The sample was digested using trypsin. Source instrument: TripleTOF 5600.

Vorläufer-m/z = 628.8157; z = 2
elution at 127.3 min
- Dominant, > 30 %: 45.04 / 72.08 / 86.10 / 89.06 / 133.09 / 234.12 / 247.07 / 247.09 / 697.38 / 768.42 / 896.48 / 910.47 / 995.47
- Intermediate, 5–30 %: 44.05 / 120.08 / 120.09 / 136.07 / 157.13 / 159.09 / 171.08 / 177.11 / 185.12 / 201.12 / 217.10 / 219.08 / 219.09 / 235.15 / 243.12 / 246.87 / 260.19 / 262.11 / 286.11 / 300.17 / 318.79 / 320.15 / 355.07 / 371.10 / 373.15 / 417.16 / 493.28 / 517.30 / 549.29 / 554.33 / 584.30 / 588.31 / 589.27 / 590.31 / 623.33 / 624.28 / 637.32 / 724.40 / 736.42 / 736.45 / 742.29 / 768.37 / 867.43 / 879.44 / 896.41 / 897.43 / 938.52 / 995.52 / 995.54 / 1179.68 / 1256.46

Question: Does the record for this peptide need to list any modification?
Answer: No, nothing to report.

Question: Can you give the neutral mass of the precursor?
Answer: The m/z less the proton mass (1.00728), all multiplied by 2, is 1255.617 Da.

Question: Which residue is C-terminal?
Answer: Lysine, symbol K.

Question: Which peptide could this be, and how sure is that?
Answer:
* NFGAMISFELK [0.99]

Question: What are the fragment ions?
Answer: 120.08 is Imm-F, 234.12 is a2, 260.19 is y2, 262.11 is b2, 373.15 is b4-NH3, 623.33 is y5, 736.42 is y6, 867.43 is y7, 938.52 is y8, 995.52 is y9